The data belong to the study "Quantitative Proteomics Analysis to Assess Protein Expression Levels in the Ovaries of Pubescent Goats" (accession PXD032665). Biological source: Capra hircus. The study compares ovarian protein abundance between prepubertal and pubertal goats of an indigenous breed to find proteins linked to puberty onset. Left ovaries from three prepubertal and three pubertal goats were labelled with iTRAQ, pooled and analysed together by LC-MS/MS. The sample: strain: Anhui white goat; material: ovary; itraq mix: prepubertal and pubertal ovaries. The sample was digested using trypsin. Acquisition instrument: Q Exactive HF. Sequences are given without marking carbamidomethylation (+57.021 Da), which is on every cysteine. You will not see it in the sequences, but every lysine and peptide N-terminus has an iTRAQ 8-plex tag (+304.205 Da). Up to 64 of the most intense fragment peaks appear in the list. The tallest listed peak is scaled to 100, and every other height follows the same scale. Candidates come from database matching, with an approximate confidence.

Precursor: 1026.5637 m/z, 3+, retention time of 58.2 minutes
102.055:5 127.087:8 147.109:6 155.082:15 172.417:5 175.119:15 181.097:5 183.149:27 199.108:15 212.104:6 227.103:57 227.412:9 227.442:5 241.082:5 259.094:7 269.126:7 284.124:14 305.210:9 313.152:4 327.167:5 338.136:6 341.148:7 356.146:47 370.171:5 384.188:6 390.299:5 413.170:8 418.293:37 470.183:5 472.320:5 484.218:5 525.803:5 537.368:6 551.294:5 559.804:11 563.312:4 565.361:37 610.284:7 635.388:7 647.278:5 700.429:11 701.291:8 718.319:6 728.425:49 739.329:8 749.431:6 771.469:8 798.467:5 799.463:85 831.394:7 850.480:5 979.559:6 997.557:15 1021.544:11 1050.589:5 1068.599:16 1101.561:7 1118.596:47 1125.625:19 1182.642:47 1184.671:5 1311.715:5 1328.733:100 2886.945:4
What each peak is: y_1 +R = 175.12, y_4 +AIL = 472.32, y_5 +Y = 635.39, y_6 +N = 749.43, y_7 +T = 850.48, y_9 +GN = 1021.54, y_10 +P = 1118.60, y_10 2+ = 559.80, y_12 +PI = 1328.73, b_1 +L = 418.29, b_2 +F = 565.36, b_3 +Y = 728.43, b_4 +A = 799.46, b_6 +PT = 997.56, b_7 +A = 1068.60, b_8 +G = 1125.63, b_9 +G = 1182.64, y_10-NH3 = 1101.56, y_10-NH3 2+ = 551.29, y_12-NH3 = 1311.72, b_6-H2O = 979.56, b_7-H2O = 1050.59, a_1 = 390.30, a_2 = 537.37, a_3 = 700.43, a_4 = 771.47, GP-CO internal = 127.09, GP internal = 155.08, PT-H2O internal = 181.10, PT internal = 199.11, GGP internal = 212.10, PE internal = 227.10, EE-H2O internal = 241.08, EE internal = 259.09, PGN internal = 269.13, GPE internal = 284.12, PTAG internal = 327.17, PEE-H2O internal = 338.14, GGPE internal = 341.15, PEE internal = 356.15, PGNT internal = 370.17, PTAGG internal = 384.19, GPEE internal = 413.17, PGNTN internal = 484.22, PGNTNY internal = 647.28, imm(E) = 102.06, tag ion = 305.21
What it could be: {"LFYAPTAGGPEELVPIPGNTNYAILR": 0.90}
Mods: only the fixed ones
Calculated monoisotopic mass: 3076.6540 Da
Mass error: +4.9 ppm
Bond coverage: 16 of 25
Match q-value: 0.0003
Order taken from the database: P5-T6, P10-V14, P15-I16, G18-N19, A23-L25